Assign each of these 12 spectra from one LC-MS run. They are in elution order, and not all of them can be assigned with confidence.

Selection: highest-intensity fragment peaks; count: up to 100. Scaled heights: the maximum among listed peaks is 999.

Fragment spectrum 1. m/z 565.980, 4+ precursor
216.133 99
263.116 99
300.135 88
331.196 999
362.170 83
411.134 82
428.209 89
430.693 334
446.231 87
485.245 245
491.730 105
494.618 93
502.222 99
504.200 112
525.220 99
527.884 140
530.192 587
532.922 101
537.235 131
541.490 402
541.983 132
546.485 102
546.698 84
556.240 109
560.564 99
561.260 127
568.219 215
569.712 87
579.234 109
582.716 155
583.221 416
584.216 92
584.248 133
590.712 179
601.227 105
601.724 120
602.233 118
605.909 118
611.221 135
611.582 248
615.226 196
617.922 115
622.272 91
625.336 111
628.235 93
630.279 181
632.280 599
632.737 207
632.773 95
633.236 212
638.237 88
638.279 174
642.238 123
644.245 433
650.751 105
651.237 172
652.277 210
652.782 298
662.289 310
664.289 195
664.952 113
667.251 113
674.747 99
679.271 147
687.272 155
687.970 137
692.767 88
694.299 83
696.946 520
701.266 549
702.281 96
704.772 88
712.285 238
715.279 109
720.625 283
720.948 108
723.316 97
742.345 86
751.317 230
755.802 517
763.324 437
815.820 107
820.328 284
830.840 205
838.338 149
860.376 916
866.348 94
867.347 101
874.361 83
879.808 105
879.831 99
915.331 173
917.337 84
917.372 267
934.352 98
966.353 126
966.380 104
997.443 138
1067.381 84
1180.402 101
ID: TASRS[Phospho]PASC[Carbamidomethyl]HEHPMADDPSK
Estimated probability: 0.75
Lower-ranked matches: TAS[Phospho]RSPASC[Carbamidomethyl]HEHPMADDPSK (0.20)
The doubt is over which residue is modified.
Assignments (top candidate): 216.133 = y2-18 | 300.135 = PMA internal | 331.196 = y3 | 428.209 = y4-18 | 430.693 = y8^2 | 446.231 = y4 | 485.245 = b5-98 | 504.200 = y13^3 | 527.884 = y14^3 | 530.192 = PMADD internal | 541.490 = p-98^4 | 561.260 = y5 | 568.219 = b10^2 | 583.221 = b5 | 605.909 = b16^3 | 632.280 = y6 | 632.737 = b11^2 | 633.236 = b11^2 M+1 | 644.245 = b17^3 | 652.277 = b12-98^2 | 652.782 = b12-98^2 M+1 | 692.767 = b12-17^2 | 696.946 = y18^3 | 701.266 = b12^2 | 712.285 = y12^2 | 720.625 = y19^3 | 723.316 = a7 | 751.317 = b7 | 755.802 = y13^2 | 763.324 = y7 | 820.328 = b8-18 | 830.840 = y15-18^2 | 838.338 = b8 | 860.376 = y8 | 874.361 = y16-98^2 | 997.443 = y9

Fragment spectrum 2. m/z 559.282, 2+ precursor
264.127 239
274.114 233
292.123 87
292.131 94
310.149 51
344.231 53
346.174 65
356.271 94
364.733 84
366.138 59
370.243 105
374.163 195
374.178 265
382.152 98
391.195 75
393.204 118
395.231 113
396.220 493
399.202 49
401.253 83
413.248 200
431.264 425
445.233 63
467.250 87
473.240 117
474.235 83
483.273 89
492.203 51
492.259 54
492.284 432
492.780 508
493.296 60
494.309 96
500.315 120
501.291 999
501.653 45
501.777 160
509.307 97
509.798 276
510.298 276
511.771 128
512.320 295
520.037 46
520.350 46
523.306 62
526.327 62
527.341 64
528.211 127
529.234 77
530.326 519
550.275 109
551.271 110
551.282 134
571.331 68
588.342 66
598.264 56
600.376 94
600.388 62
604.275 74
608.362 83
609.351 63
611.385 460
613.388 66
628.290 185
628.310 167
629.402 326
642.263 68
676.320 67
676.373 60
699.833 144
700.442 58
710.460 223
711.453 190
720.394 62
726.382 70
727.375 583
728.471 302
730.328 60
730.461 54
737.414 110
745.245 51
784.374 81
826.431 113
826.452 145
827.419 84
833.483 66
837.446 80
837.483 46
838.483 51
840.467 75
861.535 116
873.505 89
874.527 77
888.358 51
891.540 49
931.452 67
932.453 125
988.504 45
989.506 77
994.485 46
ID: QYVVVSS[Phospho]KK
Estimated probability: 0.90
Lower-ranked matches: QYVVVS[Phospho]SKK (0.05)
The doubt is over which residue is modified.
Mods: phosphorylation on S7
Formula: C47H81N12O17P
Assignments (top candidate): 274.114 = b2-18 | 292.131 = b2 | 344.231 = y3-98 | 364.733 = y7-98^2 | 374.178 = b3-17 | 391.195 = b3 | 431.264 = y4-98 | 473.240 = b4-17 | 510.298 = p-98^2 | 529.234 = y4 | 530.326 = y5-98 | 550.275 = p-18^2 | 571.331 = b5-18 | 628.310 = y5 | 629.402 = y6-98 | 676.373 = b6 | 727.375 = y6 | 728.471 = y7-98 | 826.452 = y7 | 891.540 = y8-98 | 989.506 = y8

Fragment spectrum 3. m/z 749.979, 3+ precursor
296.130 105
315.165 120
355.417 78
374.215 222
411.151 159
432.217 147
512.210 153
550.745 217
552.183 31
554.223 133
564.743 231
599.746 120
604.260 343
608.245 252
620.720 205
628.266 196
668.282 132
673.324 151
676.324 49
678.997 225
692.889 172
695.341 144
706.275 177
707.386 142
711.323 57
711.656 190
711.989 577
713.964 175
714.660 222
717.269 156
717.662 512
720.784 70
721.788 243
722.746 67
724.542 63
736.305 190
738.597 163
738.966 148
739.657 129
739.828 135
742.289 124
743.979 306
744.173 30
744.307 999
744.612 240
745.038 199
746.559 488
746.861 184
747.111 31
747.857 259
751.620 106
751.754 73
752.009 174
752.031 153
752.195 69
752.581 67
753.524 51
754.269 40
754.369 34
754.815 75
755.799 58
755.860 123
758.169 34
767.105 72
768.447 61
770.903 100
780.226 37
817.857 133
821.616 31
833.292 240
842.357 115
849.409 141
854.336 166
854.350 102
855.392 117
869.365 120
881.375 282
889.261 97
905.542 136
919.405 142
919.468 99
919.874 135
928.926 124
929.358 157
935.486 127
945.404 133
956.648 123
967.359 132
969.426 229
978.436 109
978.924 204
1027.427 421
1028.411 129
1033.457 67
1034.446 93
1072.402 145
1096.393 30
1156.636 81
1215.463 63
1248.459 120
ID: GHTDTEGRPPS[Phospho]PPPTST[Phospho]PEK
Estimated probability: 0.55
Lower-ranked matches: GHTDTEGRPPS[Phospho]PPPTS[Phospho]TPEK (0.20); GHTDTEGRPPS[Phospho]PPPT[Phospho]STPEK (0.15)
The doubt is over which residue is modified.
Assignments (top candidate): 296.130 = b3 | 512.210 = b5 | 554.223 = y4 | 608.245 = b11^2 | 742.289 = y6 | 743.979 = p-18^3 | 744.307 = p-17^3 | 919.405 = y16^2 | 929.358 = b17-18^2 | 935.486 = y9-98 | 978.436 = y18-98^2 | 1027.427 = y18^2 | 1033.457 = y9 | 1215.463 = b11

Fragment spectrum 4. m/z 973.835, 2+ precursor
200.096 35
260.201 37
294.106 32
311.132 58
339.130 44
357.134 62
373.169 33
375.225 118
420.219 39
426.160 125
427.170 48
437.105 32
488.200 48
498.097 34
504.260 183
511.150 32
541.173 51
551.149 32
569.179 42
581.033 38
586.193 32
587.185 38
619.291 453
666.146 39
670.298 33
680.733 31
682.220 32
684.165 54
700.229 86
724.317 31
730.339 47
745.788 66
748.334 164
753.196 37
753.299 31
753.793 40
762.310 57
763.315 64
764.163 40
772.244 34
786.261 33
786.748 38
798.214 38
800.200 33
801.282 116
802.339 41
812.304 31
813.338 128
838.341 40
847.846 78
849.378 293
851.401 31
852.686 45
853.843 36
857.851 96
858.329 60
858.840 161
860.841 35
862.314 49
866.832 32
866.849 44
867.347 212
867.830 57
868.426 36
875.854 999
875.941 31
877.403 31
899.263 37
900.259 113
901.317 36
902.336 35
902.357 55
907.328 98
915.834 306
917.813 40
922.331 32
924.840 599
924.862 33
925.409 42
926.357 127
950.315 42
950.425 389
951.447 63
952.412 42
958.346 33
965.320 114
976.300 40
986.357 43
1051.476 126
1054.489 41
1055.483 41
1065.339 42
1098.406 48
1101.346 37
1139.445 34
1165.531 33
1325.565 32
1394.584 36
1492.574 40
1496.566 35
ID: GS[Phospho]TES[Phospho]C[Carbamidomethyl]NTTTEDEDLK
Estimated probability: 0.70
Lower-ranked matches: GST[Phospho]ES[Phospho]C[Carbamidomethyl]NTTTEDEDLK (0.25)
The doubt is over which residue is modified.
Assignments (top candidate): 260.201 = y2 | 357.134 = b4-98 | 375.225 = y3 | 437.105 = b4-18 | 504.260 = y4 | 619.291 = y5 | 684.165 = b6-98 | 730.339 = y6-18 | 748.334 = y6 | 762.310 = y13-98^2 | 798.214 = b7-98 | 849.378 = y7 | 899.263 = b8-98 | 924.840 = p-98^2 | 950.425 = y8 | 965.320 = p-17^2 | 1051.476 = y9 | 1101.346 = b10-98 | 1165.531 = y10 | 1325.565 = y11 | 1394.584 = y12-98 | 1492.574 = y12

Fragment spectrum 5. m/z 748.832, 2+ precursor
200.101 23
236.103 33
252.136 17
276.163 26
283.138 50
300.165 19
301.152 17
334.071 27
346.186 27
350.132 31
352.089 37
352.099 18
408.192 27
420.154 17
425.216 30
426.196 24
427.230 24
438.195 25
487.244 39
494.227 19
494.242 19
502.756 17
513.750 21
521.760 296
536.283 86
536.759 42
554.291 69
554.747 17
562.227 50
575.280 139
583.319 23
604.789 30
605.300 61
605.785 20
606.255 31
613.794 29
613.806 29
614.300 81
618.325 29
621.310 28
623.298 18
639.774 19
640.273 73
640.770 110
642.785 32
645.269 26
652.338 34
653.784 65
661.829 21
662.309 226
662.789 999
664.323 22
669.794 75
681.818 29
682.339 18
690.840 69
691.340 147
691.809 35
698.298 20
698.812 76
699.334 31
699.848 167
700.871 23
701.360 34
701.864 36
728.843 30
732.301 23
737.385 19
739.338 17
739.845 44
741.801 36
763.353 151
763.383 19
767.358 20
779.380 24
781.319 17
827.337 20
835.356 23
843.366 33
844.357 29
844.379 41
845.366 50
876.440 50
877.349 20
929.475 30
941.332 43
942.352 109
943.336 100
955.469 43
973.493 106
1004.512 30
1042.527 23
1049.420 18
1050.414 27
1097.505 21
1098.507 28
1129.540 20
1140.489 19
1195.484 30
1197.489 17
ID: TAPSS[Phospho]PLTSPSDTR
Estimated probability: 0.99
Lower-ranked matches: none
Mods: phosphorylation on S5
Formula: C58H98N17O27P
Assignments: 252.136 = b3-18 | 276.163 = y2 | 352.089 = PSS[Phospho] internal | 426.196 = b5-98 | 487.244 = y9^2 | 521.760 = y10-98^2 | 562.227 = PSS[Phospho]PL internal | 575.280 = y5 | 613.806 = y12-98^2 | 653.784 = y12-18^2 | 662.309 = y6 | 662.789 = y12^2 | 699.848 = p-98^2 | 737.385 = b8-98 | 763.353 = y7 | 835.356 = b8 | 876.440 = y8 | 973.493 = y9 | 1129.540 = y11-98 | 1140.489 = y10

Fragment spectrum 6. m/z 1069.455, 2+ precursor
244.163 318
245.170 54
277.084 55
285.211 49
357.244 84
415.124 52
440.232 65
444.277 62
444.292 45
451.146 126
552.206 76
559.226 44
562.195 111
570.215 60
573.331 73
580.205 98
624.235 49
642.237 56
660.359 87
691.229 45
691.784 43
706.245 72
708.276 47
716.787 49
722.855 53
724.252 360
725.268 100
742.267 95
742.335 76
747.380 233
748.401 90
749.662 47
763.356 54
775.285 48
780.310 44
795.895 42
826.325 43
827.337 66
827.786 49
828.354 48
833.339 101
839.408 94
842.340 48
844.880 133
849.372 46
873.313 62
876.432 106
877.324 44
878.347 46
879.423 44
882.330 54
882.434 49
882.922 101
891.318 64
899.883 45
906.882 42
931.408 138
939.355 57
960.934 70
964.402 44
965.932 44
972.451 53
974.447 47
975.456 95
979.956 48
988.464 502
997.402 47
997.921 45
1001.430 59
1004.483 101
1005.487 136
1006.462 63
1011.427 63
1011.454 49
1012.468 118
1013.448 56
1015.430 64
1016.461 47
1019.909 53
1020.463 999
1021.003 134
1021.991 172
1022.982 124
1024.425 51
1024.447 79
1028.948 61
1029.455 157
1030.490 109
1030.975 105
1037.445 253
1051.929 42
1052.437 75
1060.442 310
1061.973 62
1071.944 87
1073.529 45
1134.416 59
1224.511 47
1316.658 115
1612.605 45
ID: M[Oxidation]ESSFGS[Phospho]PSKQESSESLPK
Estimated probability: 0.75
Lower-ranked matches: M[Oxidation]ESSFGSPS[Phospho]KQESSESLPK (0.20)
The doubt is over which residue is modified.
Assignments (top candidate): 244.163 = y2 | 277.084 = b2 | 357.244 = y3 | 444.277 = y4 | 451.146 = b4 | 573.331 = y5 | 580.205 = b5-18 | 660.359 = y6 | 724.252 = b7-98 | 742.335 = y13^2 | 747.380 = y7 | 842.340 = b16-98^2 | 876.432 = y8 | 882.330 = b16-18^2 | 882.434 = y17-98^2 | 891.318 = b16^2 | 931.408 = y17^2 | 939.355 = b17-17^2 | 1004.483 = y9 | 1020.463 = p-98^2 | 1037.445 = p-64^2 | 1060.442 = p-18^2 | 1134.416 = b10 | 1316.658 = y12

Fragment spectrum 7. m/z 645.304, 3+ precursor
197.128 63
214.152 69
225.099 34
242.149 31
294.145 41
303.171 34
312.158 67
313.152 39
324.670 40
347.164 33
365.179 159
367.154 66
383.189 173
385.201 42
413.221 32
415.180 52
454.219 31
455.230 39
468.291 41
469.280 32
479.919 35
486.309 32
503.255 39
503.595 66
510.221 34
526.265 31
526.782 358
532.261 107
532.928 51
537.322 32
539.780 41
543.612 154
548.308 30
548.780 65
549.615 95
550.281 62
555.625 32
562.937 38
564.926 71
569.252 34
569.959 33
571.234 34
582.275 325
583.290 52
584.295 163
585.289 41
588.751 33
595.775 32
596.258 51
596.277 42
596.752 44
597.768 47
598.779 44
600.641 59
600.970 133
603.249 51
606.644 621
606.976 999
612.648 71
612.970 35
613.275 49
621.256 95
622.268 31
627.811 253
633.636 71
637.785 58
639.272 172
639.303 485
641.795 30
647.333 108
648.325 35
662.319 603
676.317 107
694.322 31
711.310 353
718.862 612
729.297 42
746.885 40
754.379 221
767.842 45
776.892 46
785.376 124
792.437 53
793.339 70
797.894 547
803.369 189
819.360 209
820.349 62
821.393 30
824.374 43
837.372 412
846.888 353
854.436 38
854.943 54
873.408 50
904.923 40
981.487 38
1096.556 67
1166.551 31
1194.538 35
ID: QLSALS[Phospho]SDGEGQGRPVPR
Estimated probability: 0.98
Lower-ranked matches: none
Mods: phosphorylation on S6
Formula: C76H129N26O31P
Assignments: 197.128 = PV internal | 214.152 = a2 | 242.149 = b2 | 312.158 = b3-17 | 383.189 = b4-17 | 468.291 = y4 | 526.782 = y10^2 | 564.926 = y16^3 | 584.295 = y11^2 | 612.648 = p-98^3 | 627.811 = y12^2 | 639.303 = p-18^3 | 662.319 = y13-98^2 | 711.310 = y13^2 | 718.862 = y14-98^2 | 754.379 = y15-98^2 | 792.437 = y7-17 | 797.894 = y16-98^2 | 803.369 = y15^2 | 846.888 = y16^2 | 854.436 = y17-98^2 | 854.943 = y17-98^2 M+1

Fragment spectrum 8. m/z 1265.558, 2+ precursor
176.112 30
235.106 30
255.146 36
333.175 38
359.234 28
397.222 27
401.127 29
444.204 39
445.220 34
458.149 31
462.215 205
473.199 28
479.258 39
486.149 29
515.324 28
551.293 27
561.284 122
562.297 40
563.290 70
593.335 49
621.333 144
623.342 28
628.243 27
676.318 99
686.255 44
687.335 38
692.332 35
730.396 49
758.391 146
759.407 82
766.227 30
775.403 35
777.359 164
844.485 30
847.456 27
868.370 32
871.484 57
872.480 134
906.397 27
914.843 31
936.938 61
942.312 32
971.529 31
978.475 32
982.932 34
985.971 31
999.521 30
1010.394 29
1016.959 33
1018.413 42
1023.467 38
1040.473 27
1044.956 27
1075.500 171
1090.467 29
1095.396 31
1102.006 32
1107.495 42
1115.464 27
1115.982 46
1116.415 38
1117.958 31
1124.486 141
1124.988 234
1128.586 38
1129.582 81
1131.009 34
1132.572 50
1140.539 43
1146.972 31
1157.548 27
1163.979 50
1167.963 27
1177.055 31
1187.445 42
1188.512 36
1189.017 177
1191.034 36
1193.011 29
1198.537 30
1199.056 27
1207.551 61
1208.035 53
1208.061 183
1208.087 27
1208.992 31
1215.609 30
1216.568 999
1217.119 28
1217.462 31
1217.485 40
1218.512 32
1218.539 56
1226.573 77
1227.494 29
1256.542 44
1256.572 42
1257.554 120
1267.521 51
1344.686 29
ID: GPGAPGLAHLQESQAGS[Phospho]DTDVEEGK
Estimated probability: 0.98
Lower-ranked matches: none
Mods: phosphorylation on S17
Formula: C101H161N30O44P
Assignments: 333.175 = y3 | 444.204 = y4-18 | 462.215 = y4 | 473.199 = QESQ internal | 561.284 = y5 | 593.335 = a8 | 621.333 = b8 | 676.318 = y6 | 730.396 = a9 | 758.391 = b9 | 777.359 = y7 | 868.370 = b18-18^2 | 871.484 = b10 | 906.397 = y17-98^2 | 985.971 = b21-98^2 | 999.521 = b11 | 1018.413 = y10-98 | 1075.500 = y21-98^2 | 1090.467 = b22-18^2 | 1115.464 = y21-18^2 | 1115.982 = y21-17^2 | 1116.415 = y10 | 1124.486 = y21^2 | 1124.988 = y21^2 M+1 | 1128.586 = b12 | 1163.979 = b23^2 | 1187.445 = y11 | 1188.512 = y23^2 | 1215.609 = b13 | 1216.568 = p-98^2 | 1256.542 = p-18^2

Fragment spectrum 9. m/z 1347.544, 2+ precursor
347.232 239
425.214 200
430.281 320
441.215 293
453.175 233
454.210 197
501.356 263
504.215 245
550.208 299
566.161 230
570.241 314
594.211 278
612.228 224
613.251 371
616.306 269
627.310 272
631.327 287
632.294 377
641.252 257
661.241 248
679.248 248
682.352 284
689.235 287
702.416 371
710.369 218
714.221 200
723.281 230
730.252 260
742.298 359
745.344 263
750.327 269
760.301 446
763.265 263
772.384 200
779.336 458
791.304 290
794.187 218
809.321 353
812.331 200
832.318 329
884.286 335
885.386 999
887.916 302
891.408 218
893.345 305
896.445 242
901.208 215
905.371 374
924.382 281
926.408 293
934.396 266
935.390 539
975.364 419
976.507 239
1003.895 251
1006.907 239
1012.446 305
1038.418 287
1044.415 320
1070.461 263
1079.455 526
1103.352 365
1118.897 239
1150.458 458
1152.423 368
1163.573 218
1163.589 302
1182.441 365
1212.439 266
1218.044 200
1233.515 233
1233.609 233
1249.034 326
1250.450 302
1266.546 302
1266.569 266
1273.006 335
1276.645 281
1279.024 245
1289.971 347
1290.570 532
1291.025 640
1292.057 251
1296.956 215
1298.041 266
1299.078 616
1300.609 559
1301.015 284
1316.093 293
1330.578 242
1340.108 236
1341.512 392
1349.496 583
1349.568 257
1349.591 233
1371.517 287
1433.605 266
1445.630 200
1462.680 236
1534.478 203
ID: M[Oxidation]ENLKEEEDDDS[Phospho]STASDSDVLIR
Estimated probability: 0.70
Lower-ranked matches: M[Oxidation]ENLKEEEDDDSSTAS[Phospho]DSDVLIR (0.05); M[Oxidation]ENLKEEEDDDSS[Phospho]TASDSDVLIR (0.05)
The doubt is over which residue is modified.
Assignments (top candidate): 504.215 = b4 | 702.416 = y6 | 1070.461 = b9-64 | 1163.589 = y11 | 1330.578 = y12 | 1445.630 = y13 | 1462.680 = y14-98

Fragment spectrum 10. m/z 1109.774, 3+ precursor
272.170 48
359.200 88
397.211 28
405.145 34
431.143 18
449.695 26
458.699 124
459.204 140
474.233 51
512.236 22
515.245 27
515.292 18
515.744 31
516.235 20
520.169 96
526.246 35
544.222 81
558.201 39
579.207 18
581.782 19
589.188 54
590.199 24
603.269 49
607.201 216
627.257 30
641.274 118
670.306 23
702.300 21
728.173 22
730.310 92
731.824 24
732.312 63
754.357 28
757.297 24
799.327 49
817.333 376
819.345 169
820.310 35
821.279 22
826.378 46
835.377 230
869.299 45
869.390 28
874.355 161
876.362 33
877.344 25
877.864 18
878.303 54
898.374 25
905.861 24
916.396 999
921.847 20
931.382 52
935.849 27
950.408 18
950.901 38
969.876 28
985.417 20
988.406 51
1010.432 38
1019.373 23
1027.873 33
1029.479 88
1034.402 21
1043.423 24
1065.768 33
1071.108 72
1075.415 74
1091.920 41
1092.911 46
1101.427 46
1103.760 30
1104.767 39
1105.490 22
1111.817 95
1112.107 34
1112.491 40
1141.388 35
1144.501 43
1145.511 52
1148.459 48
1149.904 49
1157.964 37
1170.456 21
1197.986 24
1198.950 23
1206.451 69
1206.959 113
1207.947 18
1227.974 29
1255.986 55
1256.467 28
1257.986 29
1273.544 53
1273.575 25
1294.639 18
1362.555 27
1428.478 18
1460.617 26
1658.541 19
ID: M[Oxidation]QEDSPLGGGSS[Phospho]GEDDPLGEEDLPSEEDSPR
Estimated probability: 0.65
Lower-ranked matches: M[Oxidation]QEDSPLGGGS[Phospho]SGEDDPLGEEDLPSEEDSPR (0.30)
The doubt is over which residue is modified.
Assignments (top candidate): 272.170 = y2 | 359.200 = y3 | 405.145 = b3 | 449.695 = y8-18^2 | 458.699 = y8^2 | 459.204 = y8^2 M+1 | 474.233 = y4 | 515.245 = y9^2 | 515.744 = y9^2 M+1 | 520.169 = b4 | 526.246 = PLGEE internal | 558.201 = PSEED internal | 579.207 = a5 | 589.188 = b5-18 | 603.269 = y5 | 607.201 = b5 | 641.274 = PLGEED internal | 730.310 = y13^2 | 732.312 = y6 | 799.327 = b7-18 | 817.333 = b7 | 819.345 = y7 | 826.378 = y15-18^2 | 835.377 = y15^2 | 874.355 = b8 | 898.374 = y8-18 | 916.396 = y8 | 931.382 = b9 | 950.408 = y17^2 | 950.901 = y17^2 M+1 | 988.406 = b10 | 1029.479 = y9 | 1043.423 = y19^2 | 1075.415 = b11 | 1103.760 = p-18^3 | 1144.501 = y10 | 1145.511 = y10 M+1 | 1170.456 = y21^2 | 1198.950 = y22^2 | 1255.986 = y24^2 | 1273.544 = y11 | 1428.478 = b14 | 1658.541 = b16

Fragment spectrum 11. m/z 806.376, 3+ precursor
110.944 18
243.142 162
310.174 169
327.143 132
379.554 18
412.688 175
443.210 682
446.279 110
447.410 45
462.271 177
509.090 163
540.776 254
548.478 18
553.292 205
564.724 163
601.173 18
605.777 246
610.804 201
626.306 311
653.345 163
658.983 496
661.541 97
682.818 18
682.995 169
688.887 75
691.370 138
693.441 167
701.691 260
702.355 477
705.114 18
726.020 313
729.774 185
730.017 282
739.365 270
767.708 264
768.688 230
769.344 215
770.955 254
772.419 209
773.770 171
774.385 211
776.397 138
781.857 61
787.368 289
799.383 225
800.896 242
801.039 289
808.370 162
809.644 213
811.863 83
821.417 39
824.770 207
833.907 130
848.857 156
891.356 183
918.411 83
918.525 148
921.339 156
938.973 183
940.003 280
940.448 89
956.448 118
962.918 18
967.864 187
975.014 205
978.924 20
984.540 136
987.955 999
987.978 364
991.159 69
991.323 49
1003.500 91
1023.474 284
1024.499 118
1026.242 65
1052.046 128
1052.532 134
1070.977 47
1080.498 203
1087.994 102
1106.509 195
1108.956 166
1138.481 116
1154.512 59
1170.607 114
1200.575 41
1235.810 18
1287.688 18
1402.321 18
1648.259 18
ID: IEEAPLS[Phospho]PSENDHPEFIVSVK
Estimated probability: 0.85
Lower-ranked matches: none
Mods: phosphorylation on S7
Formula: C104H162N25O39P
Assignments: 443.210 = b4 | 653.345 = b6 | 799.383 = y14^2 | 833.907 = y15-98^2 | 918.525 = y8 | 938.973 = y17-98^2 | 987.955 = y17^2 | 1023.474 = y18^2 | 1087.994 = y19^2 | 1170.607 = y10

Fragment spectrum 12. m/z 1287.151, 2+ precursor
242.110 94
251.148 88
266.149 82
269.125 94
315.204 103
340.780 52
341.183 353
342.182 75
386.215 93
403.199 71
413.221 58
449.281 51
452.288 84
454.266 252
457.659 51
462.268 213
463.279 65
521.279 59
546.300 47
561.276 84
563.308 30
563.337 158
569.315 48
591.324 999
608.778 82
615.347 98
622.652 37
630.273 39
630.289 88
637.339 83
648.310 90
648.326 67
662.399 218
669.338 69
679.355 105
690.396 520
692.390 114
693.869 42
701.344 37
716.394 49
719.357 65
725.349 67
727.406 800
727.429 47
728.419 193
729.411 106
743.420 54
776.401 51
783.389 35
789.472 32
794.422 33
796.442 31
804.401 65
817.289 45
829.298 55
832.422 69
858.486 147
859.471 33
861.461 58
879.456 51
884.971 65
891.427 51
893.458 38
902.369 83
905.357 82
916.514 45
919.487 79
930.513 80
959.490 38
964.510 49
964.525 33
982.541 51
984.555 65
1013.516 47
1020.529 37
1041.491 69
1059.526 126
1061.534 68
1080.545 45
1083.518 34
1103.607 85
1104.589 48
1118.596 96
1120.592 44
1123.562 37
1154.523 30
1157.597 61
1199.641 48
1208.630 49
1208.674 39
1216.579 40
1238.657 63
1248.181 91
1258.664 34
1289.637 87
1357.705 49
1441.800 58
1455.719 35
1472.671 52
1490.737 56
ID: [Acetyl]-AQVLHVPAPFPGTPGPAS[Phospho]PPAFPAK
Estimated probability: 0.95
Lower-ranked matches: none
Mods: acetylation on the N-terminus and phosphorylation on S18
Formula: C119H178N29O33P
Assignments: 242.110 = b2 | 251.148 = LH internal | 266.149 = PAP internal | 315.204 = y3 | 341.183 = b3 | 342.182 = PFP internal | 403.199 = FPGT internal | 413.221 = PAPF internal | 454.266 = b4 | 462.268 = y4 | 591.324 = b5 | 662.399 = a6 | 679.355 = b13^2 | 690.396 = b6 | 727.406 = y7 | 796.442 = y8-98 | 858.486 = b8 | 893.458 = y19-98^2 | 964.525 = y10-98 | 1118.596 = y12-98 | 1157.597 = y23-18^2 | 1199.641 = b11 | 1216.579 = y12 | 1238.657 = b12-18 | 1357.705 = b13

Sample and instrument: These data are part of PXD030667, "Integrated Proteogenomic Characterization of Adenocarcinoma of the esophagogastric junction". Derived from Homo sapiens. Enzymatic digestion was performed using trypsin. These spectra were measured on autoflex.